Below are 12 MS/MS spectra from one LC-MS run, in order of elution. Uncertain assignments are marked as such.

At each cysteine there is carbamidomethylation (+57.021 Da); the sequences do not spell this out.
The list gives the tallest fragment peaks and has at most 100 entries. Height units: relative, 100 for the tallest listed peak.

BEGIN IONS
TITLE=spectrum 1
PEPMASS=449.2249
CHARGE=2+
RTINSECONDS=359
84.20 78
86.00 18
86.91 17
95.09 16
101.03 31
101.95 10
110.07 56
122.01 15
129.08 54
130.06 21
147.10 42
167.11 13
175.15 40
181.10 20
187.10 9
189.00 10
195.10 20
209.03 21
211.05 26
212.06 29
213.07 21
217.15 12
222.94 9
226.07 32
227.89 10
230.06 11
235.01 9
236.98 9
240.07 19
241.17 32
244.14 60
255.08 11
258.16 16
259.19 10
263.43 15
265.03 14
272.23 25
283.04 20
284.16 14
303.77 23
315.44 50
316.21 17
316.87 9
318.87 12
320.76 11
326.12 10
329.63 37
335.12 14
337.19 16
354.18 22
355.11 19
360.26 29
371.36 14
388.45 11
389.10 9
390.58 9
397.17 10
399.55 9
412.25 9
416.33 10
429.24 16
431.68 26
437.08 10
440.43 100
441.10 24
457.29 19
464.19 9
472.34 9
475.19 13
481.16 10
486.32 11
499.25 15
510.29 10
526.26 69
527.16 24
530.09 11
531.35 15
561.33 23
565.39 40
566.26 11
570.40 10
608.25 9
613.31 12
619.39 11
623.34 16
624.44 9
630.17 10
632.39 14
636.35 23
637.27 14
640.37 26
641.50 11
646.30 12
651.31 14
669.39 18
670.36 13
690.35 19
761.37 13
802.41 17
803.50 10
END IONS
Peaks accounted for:
- 101.03: a(1)
- 129.08: y(1)-H2O
- 147.10: y(1)
- 226.07: y(2)-H2O
- 230.06: a(2)
- 240.07: b(2)-H2O
- 241.17: b(2)-NH3
- 244.14: y(2)
- 258.16: b(2)
- 354.18: b(3)-H2O
- 412.25: y(4)-NH3
- 429.24: y(4)
- 440.43: prec-H2O(2+)
- 526.26: y(5)
- 527.16: y(5) iso1
- 623.34: y(6)-NH3
- 640.37: y(6)
- 641.50: y(6) iso1
Call: QENPNAPK 0.99
Bonds covered: 5 of 7
Neutral mass: 896.435 Da
Residues whose order the peaks leave open: Q1-E2, N5-A6

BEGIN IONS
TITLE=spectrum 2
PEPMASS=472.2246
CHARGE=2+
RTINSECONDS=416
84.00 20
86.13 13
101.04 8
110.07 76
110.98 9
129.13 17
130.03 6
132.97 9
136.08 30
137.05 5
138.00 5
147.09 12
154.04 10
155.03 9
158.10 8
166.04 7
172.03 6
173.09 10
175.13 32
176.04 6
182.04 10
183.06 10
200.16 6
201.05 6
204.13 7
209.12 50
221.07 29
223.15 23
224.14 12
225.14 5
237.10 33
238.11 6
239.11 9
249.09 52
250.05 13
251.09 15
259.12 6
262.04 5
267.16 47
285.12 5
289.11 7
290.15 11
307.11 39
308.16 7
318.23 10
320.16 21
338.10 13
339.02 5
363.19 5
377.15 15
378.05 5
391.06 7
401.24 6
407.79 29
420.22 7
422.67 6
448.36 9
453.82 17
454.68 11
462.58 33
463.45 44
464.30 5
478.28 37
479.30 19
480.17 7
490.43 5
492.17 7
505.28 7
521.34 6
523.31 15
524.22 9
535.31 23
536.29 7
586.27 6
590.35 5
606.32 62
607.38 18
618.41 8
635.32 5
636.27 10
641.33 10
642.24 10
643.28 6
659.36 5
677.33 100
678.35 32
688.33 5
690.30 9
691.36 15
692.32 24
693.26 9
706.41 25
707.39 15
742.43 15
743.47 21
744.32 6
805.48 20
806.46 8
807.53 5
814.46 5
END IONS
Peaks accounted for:
- 86.13: imm. L/I
- 110.07: imm. H
- 158.10: y(1)-NH3
- 175.13: y(1)
- 239.11: a(2)
- 249.09: b(2)-H2O
- 267.16: b(2)
- 320.16: b(3)-H2O
- 338.10: b(3)
- 407.79: y(7)(2+)
- 448.36: y(3)
- 463.45: prec-H2O(2+)
- 535.31: y(4)
- 536.29: y(4) iso1
- 606.32: y(5)
- 607.38: y(5) iso1
- 659.36: y(6)-H2O
- 677.33: y(6)
- 678.35: y(6) iso1
- 814.46: y(7)
Call: EHAASLCR 0.90
Bonds covered: 6 of 7
Neutral mass: 942.435 Da
Residues whose order the peaks leave open: L6-C7

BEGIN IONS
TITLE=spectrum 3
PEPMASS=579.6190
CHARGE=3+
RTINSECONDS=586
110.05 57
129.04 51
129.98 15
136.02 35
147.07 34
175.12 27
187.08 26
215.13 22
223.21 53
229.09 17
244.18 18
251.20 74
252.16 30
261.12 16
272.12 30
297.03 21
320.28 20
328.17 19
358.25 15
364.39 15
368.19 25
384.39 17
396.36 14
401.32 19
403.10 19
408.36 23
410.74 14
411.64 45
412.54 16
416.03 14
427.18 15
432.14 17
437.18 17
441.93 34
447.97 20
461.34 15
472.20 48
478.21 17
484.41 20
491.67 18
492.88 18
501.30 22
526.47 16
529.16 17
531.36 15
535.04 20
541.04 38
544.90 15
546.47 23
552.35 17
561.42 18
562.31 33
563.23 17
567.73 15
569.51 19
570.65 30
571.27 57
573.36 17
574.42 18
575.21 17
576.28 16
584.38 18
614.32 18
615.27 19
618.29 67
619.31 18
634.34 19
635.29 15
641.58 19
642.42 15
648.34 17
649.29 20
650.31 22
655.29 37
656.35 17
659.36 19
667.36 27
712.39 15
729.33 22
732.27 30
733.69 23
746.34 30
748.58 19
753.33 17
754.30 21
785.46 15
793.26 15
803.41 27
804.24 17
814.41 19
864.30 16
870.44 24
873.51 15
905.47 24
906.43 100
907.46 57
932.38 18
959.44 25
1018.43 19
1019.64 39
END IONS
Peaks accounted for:
- 129.04: y(1)-H2O
- 147.07: y(1)
- 501.30: b(9)(2+)
- 641.58: y(11)(2+)
Call: ETQPIFLGDESMEIK 0.50
Neutral mass: 1735.835 Da

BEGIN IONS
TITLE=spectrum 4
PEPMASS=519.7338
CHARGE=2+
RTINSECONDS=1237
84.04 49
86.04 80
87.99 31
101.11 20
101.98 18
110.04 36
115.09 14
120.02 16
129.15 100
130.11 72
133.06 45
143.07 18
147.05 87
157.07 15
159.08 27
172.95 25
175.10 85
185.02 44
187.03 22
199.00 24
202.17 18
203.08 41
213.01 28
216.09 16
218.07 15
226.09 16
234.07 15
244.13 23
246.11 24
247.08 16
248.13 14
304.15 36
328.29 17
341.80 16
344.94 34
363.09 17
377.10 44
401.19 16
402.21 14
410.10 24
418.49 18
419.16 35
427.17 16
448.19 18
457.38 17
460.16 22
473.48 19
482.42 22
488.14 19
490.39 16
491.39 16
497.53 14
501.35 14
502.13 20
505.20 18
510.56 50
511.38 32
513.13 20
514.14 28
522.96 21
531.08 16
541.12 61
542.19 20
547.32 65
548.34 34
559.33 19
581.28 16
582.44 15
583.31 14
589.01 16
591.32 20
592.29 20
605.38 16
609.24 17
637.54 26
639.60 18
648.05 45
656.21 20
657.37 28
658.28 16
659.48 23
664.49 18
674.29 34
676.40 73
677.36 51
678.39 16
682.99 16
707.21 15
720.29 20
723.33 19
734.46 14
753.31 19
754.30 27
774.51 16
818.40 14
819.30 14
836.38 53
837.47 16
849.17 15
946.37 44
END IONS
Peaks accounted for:
- 86.04: imm. L/I
- 87.99: a(1)
- 129.15: y(1)-H2O
- 147.05: y(1)
- 175.10: a(2)
- 185.02: b(2)-H2O
- 203.08: b(2)
- 246.11: y(2)
- 363.09: b(3)
- 377.10: y(3)
- 419.16: y(7)(2+)
- 490.39: y(4)
- 510.56: prec-H2O(2+)
- 547.32: y(5)
- 676.40: y(6)
- 818.40: y(7)-H2O
- 836.38: y(7)
- 837.47: y(7) iso1
Call: DSCEGLMVK 0.98
Bonds covered: 7 of 8
Neutral mass: 1037.453 Da
Residues whose order the peaks leave open: D1-S2

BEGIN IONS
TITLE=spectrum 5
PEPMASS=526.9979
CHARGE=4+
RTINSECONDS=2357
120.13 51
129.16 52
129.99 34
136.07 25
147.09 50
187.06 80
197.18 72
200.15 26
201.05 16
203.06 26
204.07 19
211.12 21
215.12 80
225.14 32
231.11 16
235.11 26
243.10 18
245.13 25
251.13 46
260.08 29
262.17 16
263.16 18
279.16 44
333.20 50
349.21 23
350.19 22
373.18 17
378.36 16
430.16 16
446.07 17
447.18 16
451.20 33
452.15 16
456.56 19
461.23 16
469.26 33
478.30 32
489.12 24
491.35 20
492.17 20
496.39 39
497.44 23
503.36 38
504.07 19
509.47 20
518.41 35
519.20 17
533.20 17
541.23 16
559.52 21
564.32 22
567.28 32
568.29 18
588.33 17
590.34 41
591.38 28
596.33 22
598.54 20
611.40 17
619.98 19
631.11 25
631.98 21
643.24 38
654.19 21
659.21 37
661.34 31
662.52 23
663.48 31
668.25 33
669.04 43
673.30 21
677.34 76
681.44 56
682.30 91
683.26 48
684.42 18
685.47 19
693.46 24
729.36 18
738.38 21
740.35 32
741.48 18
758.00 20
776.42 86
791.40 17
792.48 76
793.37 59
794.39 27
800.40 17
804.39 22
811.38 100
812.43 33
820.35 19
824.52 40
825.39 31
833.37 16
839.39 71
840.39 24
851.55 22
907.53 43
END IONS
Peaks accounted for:
- 120.13: imm. F
- 129.16: b(2) or y(1)-H2O
- 136.07: imm. Y
- 147.09: y(1)
- 245.13: y(2)-NH3
- 262.17: y(2)
- 349.21: y(3)
- 373.18: b(4)
- 461.23: y(4)-NH3
- 478.30: y(4)
- 659.21: y(11)(2+)
- 758.00: b(13)(2+)
- 833.37: y(7)
Call: AGEDPYRQHAFNQLESDK 0.90
Bonds covered: 8 of 17
Neutral mass: 2103.962 Da
Residues whose order the peaks leave open: A1-D4, P5-R7, Q8-F11, N12-Q13

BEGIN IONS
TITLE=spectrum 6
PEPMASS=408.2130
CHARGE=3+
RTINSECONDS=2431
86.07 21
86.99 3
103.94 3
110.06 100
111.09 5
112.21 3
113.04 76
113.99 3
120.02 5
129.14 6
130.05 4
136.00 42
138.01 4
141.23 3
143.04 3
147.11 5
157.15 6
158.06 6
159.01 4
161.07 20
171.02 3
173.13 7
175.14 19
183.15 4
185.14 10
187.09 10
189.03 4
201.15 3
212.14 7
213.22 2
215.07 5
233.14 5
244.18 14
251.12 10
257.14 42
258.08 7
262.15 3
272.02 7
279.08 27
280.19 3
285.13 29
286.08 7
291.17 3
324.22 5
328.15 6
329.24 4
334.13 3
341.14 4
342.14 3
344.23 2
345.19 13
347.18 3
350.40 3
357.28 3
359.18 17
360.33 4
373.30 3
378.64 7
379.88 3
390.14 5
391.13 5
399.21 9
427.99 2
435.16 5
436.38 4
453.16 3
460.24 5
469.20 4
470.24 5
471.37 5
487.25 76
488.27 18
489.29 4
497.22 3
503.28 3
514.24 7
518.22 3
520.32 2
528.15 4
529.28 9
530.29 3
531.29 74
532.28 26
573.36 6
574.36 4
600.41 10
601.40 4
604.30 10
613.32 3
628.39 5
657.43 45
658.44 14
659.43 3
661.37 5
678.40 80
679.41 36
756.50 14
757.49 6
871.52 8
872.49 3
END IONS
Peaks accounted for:
- 86.07: imm. L/I
- 136.00: imm. Y
- 147.11: y(1)
- 161.07: a(2)
- 189.03: b(2)
- 244.18: y(4)(2+)
- 285.13: y(2)-H2O
- 487.25: y(4)
- 488.27: y(4) iso1
- 600.41: y(5)
- 601.40: y(5) iso1
- 657.43: y(6)
- 658.44: y(6) iso1
- 756.50: y(7)
- 757.49: y(7) iso1
- 871.52: y(8)
- 872.49: y(8) iso1
Call: GMYDVGLPSRK 0.99
Bonds covered: 7 of 10
Neutral mass: 1221.617 Da
Residues whose order the peaks leave open: G1-M2, P8-R10

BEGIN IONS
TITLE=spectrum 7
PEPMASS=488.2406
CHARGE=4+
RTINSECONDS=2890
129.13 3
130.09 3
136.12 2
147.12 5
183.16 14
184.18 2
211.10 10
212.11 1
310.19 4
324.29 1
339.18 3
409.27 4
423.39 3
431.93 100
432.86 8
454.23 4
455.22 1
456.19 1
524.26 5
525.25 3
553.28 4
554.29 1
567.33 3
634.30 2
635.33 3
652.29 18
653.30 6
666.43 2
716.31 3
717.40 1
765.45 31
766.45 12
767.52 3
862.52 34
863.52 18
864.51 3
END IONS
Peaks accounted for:
- 147.12: y(1)
- 431.93: b(8)(2+)
- 553.28: b(10)(2+)
- 652.29: y(11)(2+)
- 716.31: b(13)(2+)
- 765.45: y(13)(2+)
Call: EFSGEPESLEVLIPEM(+15.99)K 0.65 / KNEDLGQEEIVQLCM(+15.99)K 0.05
Neutral mass: 1948.933 Da

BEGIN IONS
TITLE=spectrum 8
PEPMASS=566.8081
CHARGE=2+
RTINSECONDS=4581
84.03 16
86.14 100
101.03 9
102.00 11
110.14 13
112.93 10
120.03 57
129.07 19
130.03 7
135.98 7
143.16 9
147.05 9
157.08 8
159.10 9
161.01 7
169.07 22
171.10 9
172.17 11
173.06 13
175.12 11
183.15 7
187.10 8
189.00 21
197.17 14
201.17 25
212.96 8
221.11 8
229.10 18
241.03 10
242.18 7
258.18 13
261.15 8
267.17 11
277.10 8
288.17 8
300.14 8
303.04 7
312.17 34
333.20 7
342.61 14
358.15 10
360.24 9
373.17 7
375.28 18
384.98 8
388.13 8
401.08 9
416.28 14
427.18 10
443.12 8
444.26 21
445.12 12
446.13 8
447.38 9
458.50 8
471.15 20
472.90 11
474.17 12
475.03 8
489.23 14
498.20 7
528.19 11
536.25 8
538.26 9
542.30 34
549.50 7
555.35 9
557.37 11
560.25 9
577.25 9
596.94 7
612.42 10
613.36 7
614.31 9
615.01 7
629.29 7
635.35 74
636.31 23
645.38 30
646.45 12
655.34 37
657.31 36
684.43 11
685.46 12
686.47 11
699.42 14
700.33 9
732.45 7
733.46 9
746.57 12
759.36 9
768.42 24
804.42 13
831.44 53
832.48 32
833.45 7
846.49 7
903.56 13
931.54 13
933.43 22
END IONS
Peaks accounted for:
- 157.08: y(1)-H2O
- 173.06: a(2)
- 175.12: y(1)
- 183.15: b(2)-H2O
- 201.17: b(2)
- 288.17: b(3)
- 303.04: y(2)
- 360.24: y(3)
- 388.13: a(4)
- 416.28: b(4)
- 447.38: y(4)
Call: LSSQGNVSGKR 0.90
Bonds covered: 7 of 10
Neutral mass: 1131.602 Da
Residues whose order the peaks leave open: L1-S2, G5-V7

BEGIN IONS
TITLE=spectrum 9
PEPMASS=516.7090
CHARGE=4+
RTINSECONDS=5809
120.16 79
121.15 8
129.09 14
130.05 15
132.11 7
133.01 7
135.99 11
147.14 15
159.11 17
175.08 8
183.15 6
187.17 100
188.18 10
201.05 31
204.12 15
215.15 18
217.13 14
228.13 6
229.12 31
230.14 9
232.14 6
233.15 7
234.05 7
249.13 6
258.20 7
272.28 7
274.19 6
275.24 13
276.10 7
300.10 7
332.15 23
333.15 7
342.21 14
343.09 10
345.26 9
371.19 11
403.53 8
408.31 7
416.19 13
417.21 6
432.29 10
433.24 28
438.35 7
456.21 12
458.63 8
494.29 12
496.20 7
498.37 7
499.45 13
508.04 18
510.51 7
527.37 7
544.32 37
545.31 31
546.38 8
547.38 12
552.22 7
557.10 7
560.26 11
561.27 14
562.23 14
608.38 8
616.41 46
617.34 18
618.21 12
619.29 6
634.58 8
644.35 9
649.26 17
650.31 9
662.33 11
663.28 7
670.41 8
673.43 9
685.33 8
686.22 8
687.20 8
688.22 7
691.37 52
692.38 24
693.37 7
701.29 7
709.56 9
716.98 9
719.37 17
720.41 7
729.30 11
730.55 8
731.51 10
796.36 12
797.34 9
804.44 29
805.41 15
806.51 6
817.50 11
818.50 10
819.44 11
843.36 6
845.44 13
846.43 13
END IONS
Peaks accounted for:
- 159.11: imm. W
- 175.08: y(1)
- 187.17: b(2)
- 272.28: y(2)
- 496.20: y(9)(2+)
- 662.33: y(5)
- 846.43: b(15)(2+)
Call: GECHCSVGWGGTNCETPR 0.90
Bonds covered: 6 of 17
Neutral mass: 2062.807 Da
Residues whose order the peaks leave open: G1-E2, C3-W9, G10-N13, C14-E15

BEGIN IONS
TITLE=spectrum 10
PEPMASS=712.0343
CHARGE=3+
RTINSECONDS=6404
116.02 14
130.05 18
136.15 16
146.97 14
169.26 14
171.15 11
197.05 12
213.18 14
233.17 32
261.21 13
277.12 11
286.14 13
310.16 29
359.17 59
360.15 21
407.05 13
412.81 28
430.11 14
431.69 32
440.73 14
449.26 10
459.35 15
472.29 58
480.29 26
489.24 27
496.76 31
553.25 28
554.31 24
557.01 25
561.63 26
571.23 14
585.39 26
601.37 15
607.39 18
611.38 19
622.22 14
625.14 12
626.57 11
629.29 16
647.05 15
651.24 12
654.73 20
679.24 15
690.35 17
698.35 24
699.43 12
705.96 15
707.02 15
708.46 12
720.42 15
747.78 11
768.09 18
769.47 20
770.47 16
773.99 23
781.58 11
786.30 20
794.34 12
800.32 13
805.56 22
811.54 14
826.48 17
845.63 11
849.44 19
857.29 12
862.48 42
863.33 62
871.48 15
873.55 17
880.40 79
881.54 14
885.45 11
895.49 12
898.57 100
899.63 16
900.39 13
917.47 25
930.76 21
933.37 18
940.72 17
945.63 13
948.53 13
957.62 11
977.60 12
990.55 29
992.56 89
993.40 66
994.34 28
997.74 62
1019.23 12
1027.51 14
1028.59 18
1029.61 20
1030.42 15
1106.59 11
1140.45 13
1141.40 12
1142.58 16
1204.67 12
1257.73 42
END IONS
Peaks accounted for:
- 136.15: imm. Y
- 146.97: y(1)
- 277.12: b(2)
- 310.16: y(2)
- 431.69: y(8)(2+) or b(7)(2+)
- 601.37: b(11)(2+)
- 607.39: y(5)
- 690.35: y(6)-H2O
- 708.46: y(6)
- 773.99: y(15)(2+)
- 805.56: y(7)
- 862.48: y(8)
- 933.37: y(9)
- 948.53: b(8)
- 990.55: y(10)
- 1027.51: b(9)-H2O
Call: EFLPTSWSPVGAGPTPSLYK 0.99
Bonds covered: 11 of 19
Neutral mass: 2133.081 Da
Residues whose order the peaks leave open: E1-F2, L3-T5, S6-S8, P9-V10, P16-L18

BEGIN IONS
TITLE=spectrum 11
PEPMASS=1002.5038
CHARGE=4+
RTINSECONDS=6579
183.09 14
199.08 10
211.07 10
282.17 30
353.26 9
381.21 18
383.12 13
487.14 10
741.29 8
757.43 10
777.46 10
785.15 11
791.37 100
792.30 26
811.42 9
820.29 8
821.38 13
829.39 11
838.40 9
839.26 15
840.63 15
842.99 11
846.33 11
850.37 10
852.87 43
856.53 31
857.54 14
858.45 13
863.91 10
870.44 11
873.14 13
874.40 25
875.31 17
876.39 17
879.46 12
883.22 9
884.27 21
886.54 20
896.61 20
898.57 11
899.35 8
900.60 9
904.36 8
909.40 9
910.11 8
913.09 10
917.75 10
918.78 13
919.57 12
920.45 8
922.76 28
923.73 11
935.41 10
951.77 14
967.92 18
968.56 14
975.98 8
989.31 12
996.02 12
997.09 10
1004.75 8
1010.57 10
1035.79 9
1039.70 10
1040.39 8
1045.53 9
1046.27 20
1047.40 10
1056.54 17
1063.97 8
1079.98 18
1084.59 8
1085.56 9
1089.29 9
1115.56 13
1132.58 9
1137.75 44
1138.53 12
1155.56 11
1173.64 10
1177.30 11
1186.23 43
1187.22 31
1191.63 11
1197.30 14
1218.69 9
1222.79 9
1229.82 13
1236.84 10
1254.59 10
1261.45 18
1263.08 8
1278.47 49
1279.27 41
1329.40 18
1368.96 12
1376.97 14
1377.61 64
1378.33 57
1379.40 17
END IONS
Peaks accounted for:
- 791.37: y(21)(3+)
- 852.87: y(23)(3+)
- 856.53: b(10)-H2O
- 857.54: b(10)-H2O iso1
- 874.40: b(10)
- 875.31: b(10) iso1
- 1045.53: y(18)(2+) or y(29)(3+)
- 1084.59: b(12)
- 1089.29: y(19)(2+)
- 1137.75: y(20)(2+)
- 1155.56: b(13)
- 1186.23: y(21)(2+)
- 1229.82: y(22)(2+)
- 1254.59: b(14)
- 1278.47: y(23)(2+) or b(38)(3+)
- 1377.61: y(25)(2+)
Call: ENSGSGSVGVPIAVPTPSPPSVFPGHPVQFYSMNRPASR 0.90
Bonds covered: 9 of 38
Neutral mass: 4005.986 Da
Residues whose order the peaks leave open: E1-V10, P11-I12, P15-T16, S21-R39

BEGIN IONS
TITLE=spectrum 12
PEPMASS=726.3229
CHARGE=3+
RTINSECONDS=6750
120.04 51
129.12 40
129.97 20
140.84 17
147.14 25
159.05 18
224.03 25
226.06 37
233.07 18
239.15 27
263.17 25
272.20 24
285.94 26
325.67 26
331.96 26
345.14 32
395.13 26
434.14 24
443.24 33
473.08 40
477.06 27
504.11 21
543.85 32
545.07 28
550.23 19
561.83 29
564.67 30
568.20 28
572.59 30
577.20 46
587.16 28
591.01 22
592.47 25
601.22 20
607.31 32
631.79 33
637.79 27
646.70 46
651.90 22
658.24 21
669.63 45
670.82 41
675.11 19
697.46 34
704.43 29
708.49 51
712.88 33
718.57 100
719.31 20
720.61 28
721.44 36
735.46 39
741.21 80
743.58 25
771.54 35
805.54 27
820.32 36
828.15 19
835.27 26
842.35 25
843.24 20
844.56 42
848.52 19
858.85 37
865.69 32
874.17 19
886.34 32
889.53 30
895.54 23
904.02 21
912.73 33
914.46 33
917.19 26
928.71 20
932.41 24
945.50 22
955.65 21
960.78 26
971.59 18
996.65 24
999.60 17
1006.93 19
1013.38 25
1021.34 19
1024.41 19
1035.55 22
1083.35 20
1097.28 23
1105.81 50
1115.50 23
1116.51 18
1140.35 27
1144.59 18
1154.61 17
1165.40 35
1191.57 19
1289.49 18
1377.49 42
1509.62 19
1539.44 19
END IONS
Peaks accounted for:
- 129.12: y(1)-H2O
- 147.14: y(1)
- 345.14: y(3) or a(3)
- 543.85: y(9)(2+)
- 572.59: y(10)(2+)
- 601.22: y(11)(2+)
- 651.90: b(12)-H2O(2+)
- 704.43: b(13)(2+)
- 720.61: prec-H2O(3+)
- 917.19: b(16)(2+)
- 960.78: y(17)(2+)
- 971.59: y(8)
- 1006.93: b(18)-H2O(2+)
Call: QEDKCGVCGGDNSHCKVVK 0.95
Bonds covered: 8 of 18
Neutral mass: 2175.947 Da
Residues whose order the peaks leave open: Q1-E2, D3-C8, N12-S13, H14-K16

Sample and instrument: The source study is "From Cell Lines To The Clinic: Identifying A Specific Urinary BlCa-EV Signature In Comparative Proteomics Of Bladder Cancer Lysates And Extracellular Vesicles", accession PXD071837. Sample from Homo sapiens. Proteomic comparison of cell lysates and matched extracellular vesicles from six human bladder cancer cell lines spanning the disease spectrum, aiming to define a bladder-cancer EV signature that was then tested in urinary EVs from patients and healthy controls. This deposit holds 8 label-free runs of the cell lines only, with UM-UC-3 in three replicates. Proteins were digested with trypsin. Recorded with HCD fragmentation (instrument: Orbitrap Eclipse). Fragment m/z values are accurate only to about 0.5.